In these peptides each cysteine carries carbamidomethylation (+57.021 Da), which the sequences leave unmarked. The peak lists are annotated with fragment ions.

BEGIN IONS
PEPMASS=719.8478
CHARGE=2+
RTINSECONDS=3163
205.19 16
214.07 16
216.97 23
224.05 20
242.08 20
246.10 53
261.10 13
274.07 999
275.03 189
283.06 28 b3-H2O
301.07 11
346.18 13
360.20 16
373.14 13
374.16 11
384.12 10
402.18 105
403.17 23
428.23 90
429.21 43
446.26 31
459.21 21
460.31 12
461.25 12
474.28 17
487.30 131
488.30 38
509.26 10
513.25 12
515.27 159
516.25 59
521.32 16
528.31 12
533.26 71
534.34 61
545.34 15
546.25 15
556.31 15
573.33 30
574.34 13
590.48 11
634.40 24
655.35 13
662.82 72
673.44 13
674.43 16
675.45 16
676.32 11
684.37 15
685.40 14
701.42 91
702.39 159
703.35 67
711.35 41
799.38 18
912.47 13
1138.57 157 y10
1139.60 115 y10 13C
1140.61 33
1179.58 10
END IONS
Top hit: DGKPELAMAESYK
Certainty: 90%
Precursor error: +0.0 ppm | Intensity explained: 9% | Bond coverage: 1 of 12 | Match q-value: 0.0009 | Protein: Oligopeptide transport system substrate-binding protein (HNR31_001697, A0A7W0BXU7) | Measured neutral mass: 1437.681 Da | Order not fixed by the main ion series: D1-K3, P4-K13

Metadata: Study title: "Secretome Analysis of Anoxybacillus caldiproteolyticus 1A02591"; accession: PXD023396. Origin (species): Thermaerobacillus caldiproteolyticus. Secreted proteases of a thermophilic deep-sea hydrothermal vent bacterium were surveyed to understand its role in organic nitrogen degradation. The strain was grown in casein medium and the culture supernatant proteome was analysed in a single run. Culture supernatant after 12 h at 55°C in casein medium; proteins precipitated with TCA/acetone, denatured in guanidine-HCl, reduced, alkylated, trypsin digested, ZipTip C18 desalted; LC-MS/MS on LTQ Orbitrap Elite. The proteins underwent trypsin digestion. Recorded with CID fragmentation (instrument: LTQ Orbitrap Elite). The fragment scans are low resolution (about ±0.5 m/z).